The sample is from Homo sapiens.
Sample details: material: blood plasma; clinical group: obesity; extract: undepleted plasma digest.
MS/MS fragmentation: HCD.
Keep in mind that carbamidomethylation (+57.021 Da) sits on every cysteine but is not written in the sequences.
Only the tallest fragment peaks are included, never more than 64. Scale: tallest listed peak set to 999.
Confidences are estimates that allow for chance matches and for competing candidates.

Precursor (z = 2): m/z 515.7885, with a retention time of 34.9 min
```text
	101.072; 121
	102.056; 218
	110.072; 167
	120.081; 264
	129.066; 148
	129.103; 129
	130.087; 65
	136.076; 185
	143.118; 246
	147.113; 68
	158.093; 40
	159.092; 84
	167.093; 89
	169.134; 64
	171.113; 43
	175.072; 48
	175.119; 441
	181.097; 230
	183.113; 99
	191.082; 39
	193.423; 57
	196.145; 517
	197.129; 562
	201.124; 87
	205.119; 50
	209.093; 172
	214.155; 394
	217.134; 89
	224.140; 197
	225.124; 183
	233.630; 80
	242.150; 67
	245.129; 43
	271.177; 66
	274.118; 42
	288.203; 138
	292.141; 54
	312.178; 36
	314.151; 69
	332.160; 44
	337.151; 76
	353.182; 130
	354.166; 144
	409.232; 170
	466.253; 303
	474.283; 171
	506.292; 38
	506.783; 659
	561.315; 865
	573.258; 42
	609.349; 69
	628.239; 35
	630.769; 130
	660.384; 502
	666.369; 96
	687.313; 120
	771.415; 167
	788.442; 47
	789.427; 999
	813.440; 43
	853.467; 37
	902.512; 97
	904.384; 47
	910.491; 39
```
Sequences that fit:
  QIEVSWLR | 99%
Calculated mass: 1029.5607 Da | Cleavages seen: 7 of 7 | Precursor neutral mass: 1029.562 Da | Order not shown by the fragments: none
Explained peaks: y1 +R (175.119) | y2 +L (288.203) | y3 +W (474.283) | y4 +S (561.315) | y5 +V (660.384) | y6 +E (789.427) | y7 +I (902.512) | b2 +QI (242.150) | y1-NH3 (158.093) | y2-NH3 (271.177) | y6-H2O (771.415) | b2-H2O (224.140) | b2-NH3 (225.124) | b3-H2O (353.182) | b3-NH3 (354.166) | a1 (101.072) | a2 (214.155) | precursor-H2O^2 (506.783) | int SW (274.118) | imm. E (102.056) | imm. W (159.092)